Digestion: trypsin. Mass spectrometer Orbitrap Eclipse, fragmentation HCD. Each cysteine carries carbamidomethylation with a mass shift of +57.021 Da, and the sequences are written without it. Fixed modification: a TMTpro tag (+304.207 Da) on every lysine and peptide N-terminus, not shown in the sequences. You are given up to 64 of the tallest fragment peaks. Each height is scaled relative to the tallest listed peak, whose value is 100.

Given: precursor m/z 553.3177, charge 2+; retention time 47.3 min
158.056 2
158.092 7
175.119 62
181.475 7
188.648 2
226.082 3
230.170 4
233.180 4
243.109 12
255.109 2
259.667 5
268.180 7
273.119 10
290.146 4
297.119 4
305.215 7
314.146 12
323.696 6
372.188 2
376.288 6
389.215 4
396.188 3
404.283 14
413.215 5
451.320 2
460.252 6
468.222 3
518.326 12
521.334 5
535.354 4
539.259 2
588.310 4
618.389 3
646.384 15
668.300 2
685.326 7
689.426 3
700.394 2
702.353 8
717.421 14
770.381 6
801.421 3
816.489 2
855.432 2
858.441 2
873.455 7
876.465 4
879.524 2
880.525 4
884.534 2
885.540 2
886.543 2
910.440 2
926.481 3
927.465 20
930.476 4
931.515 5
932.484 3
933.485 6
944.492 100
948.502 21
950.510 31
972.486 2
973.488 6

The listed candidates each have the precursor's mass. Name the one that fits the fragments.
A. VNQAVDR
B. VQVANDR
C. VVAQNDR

Candidate A. Tally of matched b and y ions: 12 for A, 6 for B and 6 for C.

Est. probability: 99%
Ions assigned: y1 = 175.119, b3 = 646.384, b4 = 717.421, b1 = 404.283, NQA internal = 314.146, b2 = 518.326, y2-NH3 = 273.119, y6 = 702.353, y6-NH3 = 685.326, tag ion = 305.215, y1-NH3 = 158.092, a1 = 376.288, y4 = 460.252, NQAV internal = 413.215, b6 = 931.515, y5 = 588.310, y2 = 290.146, y3 = 389.215, a4 = 689.426, a3 = 618.389, b5 = 816.489, y3-NH3 = 372.188, b4-NH3 = 700.394